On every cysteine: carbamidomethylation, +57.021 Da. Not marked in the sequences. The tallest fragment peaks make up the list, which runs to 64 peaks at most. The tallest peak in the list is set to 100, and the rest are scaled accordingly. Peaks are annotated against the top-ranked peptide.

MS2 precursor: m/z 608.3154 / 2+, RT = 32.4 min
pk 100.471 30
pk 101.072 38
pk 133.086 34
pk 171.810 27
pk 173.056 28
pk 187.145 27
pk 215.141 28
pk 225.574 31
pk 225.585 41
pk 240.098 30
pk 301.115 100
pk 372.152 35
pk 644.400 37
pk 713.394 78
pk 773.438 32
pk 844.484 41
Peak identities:
- 644.40: y6
- 773.44: y7 +E
- 844.48: y8 +A
- 173.06: b1 +(carb)-E
- 301.12: b2 +Q
- 372.15: b3 +A
- 101.07: imm Q
Top hit: (carb)-EQAAEGVDLIK (90%)
Modified residues: carbamylation on the N-terminus
Elemental formula: C51H86N14O20
Monoisotopic mass: 1214.6143 Da
Error: +1.6 ppm
Bond coverage: 5 of 10
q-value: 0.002
Protein match: Small ribosomal subunit protein mS22 (Mrps22, Q9CXW2)
Position in protein: 318-328
Measured neutral mass: 1214.616 Da
Stretches of unproven order: G6-K11

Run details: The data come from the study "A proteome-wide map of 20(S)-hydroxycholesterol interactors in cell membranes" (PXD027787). The sample analysed here came from Mus musculus. Sample details: strain: NIH3T3; material: cell lysate; extract: biotinylated 20(S)-hydroxycholesterol probe pulldown. Digestion of the proteins employed trypsin. Acquired with HCD fragmentation.